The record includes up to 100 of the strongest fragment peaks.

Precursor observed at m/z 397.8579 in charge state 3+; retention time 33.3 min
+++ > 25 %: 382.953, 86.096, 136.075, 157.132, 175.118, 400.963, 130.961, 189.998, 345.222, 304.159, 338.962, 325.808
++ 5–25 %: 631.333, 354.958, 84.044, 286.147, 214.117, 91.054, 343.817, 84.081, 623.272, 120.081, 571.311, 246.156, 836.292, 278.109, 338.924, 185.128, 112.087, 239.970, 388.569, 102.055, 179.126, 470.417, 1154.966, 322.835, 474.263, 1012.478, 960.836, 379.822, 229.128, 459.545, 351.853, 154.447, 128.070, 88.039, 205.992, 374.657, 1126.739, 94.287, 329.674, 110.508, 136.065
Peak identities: 84.04 = immonium E-H2O, 88.04 = immonium D, 102.06 = immonium E, 112.09 = immonium R-NH3, 136.08 = immonium Y, 175.12 = y1, 214.12 = b2, 229.13 = y2-NH3, 246.16 = y2, 345.22 = y3, 474.26 = y4, 571.31 = y5
Best candidate: VNYEDPEVAR (confidence 0.99)
PTMs: none | Calculated monoisotopic mass: 1190.5568 Da | Error: -4.1 ppm | Backbone bonds with an ion: 6 of 9 | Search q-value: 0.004 | From protein: Transcription termination factor Rho (rho, A0A0K2G8R5) | Residues: 127-136 | Organism: Nitrospira moscoviensis | Neutral mass: 1190.552 Da

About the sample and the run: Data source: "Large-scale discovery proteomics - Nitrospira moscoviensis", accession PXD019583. Taxon: Nitrospira moscoviensis. Recorded for this sample: run type: fraction series; strain: M-1; genome: NZ_CP011801.1; material: cells; medium: NOB mineral salts medium with nitrite; setting: membrane bioreactor, steady state; extract: soluble protein fraction, high pH reversed-phase fractionated; fraction: high pH fraction 1. Digestion of the proteins employed trypsin. Instrument of acquisition: Q Exactive.